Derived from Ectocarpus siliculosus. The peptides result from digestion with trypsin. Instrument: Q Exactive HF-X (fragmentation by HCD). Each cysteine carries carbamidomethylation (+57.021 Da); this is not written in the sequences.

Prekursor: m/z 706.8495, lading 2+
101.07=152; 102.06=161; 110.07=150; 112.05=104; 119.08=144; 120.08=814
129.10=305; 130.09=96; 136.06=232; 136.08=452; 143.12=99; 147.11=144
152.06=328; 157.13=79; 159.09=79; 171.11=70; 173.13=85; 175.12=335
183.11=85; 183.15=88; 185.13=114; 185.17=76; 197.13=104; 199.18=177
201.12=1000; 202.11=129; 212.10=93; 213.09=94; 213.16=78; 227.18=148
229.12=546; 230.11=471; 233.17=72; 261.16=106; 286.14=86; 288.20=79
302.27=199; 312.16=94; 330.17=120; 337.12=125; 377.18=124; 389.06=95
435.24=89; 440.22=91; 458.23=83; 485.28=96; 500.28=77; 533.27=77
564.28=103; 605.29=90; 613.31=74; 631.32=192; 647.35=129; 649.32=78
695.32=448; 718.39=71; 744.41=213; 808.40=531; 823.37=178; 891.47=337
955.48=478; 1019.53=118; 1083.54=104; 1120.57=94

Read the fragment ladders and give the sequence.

The 2+ precursor ion, m/z 706.8495, has neutral mass 1411.684 Da.

From a start of water plus a proton (19.018), the y ions read from the C-terminal end:
y1 175.12: +156.10 = R
y2 288.20: +113.08 = L/I
y3 435.24: +147.04 = M(+15.99)
y4 564.28: +129.04 = E
y5 695.32: +131.04 = M
y6 808.40: +113.08 = L/I
y7 955.48: +147.08 = F
y8 1083.54: +128.06 = Q
The whole peptide (MH+) lies 329.15 above the last y ion, matching an unresolved gap

We read the b series from the N-terminus, starting from a proton (1.007):
b2 229.12: +228.11 = possibly D + L/I, or E + V, or M + P
b3 330.17: +101.05 = T
b4 458.23: +128.06 = Q
b5 605.29: +147.06 = F
b6 718.39: +113.10 = L/I

Partial sequence: <gap 228.11>TQFLMEM[+15.9949]LR. Each L may be isoleucine.

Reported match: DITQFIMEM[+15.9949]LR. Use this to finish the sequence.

228.11: DI, 228.111 by calculation
Whole peptide: calculated 1411.684 Da, measured 1411.684.

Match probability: 99%
Interpreted peaks: 175.12 y_1; 288.20 y_2; 435.24 y_3; 564.28 y_4; 695.32 y_5; 808.40 y_6; 955.48 y_7; 1083.54 y_8; 229.12 b_2; 330.17 b_3; 458.23 b_4; 605.29 b_5; 718.39 b_6; 631.32 y_5-64; 744.41 y_6-64; 533.27 y_8-18^2+; 312.16 b_3-18; 440.22 b_4-18; 201.12 a_2; 212.10 int. TQ-18; 230.11 int. TQ; 233.17 int. FI-28; 261.16 int. FI; 377.18 int. TQF; 101.07 imm Q; 102.06 imm E; 120.08 imm F